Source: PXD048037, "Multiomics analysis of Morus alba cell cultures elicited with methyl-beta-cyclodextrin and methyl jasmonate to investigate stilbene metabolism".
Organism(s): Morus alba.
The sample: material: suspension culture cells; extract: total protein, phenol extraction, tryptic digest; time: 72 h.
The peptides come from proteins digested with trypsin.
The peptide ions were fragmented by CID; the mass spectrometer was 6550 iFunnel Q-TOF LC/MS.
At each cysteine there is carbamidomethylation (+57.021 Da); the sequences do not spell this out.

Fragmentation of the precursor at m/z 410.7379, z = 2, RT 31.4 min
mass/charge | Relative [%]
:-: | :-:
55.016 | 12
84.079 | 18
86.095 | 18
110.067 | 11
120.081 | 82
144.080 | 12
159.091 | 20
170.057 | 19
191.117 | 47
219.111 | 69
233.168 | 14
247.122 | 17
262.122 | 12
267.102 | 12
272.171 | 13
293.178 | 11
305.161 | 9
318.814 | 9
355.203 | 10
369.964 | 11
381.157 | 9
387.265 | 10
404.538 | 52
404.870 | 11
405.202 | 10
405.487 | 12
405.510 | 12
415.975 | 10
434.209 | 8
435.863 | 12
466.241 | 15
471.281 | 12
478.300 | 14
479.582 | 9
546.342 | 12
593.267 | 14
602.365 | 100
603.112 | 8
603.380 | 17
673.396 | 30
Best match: none found
Precursor neutral mass: 819.461 Da